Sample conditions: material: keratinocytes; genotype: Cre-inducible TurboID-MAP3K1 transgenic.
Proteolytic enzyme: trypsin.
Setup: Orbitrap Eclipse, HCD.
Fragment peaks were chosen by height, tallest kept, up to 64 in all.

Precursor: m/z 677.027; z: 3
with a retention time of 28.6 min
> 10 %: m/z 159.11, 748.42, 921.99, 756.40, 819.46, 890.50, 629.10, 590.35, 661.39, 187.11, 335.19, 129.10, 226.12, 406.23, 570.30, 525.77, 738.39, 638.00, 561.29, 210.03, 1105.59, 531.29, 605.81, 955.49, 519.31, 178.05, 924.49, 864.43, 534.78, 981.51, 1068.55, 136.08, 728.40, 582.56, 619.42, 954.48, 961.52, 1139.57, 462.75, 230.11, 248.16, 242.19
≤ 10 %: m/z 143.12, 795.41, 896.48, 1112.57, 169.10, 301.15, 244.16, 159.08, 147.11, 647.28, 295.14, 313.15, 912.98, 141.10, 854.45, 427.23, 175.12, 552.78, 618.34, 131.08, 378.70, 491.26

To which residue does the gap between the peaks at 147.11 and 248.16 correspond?
A difference of 101.05 is observed; it matches threonine (T), residue mass 101.05.

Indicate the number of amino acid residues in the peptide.
Residue count: 22.

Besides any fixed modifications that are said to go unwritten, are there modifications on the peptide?
None to report.

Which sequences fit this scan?
SVSTRPQPAGSAAASAALASTK (99%)

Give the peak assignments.
y1 = 147.11, y2 = 248.16, y3 = 335.19, y4 = 406.23, y5 = 519.31, y6 = 590.35, y7 = 661.39, y8 = 748.42, y9 = 819.46, y10 = 890.50, y13 = 1105.59, y20++ = 921.99, b2 = 187.11, b5 = 531.29, b7 = 756.40, b7++ = 378.70, b8++ = 427.23, b9 = 924.49, b9++ = 462.75, b10 = 981.51, b10++ = 491.26, b11 = 1068.55, b11++ = 534.78, b12++ = 570.30, b13++ = 605.81, y1-H2O = 129.10, y20-H2O++ = 912.98, b2-H2O = 169.10, b7-H2O = 738.39, b11-H2O++ = 525.77, b12-H2O++ = 561.29, a2 = 159.11, a7 = 728.40, SA-CO internal = 131.08, SA internal = 159.08, PQ internal = 226.12, SAA internal = 230.11, SAAA internal = 301.15, PAGS internal = 313.15

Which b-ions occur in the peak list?
b2, b5, b7, b8, b9, b10, b11, b12 and b13.

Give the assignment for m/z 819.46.
Assignment for m/z 819.46: y9, i.e. the last 9 residues (ASAALASTK), charge 1+.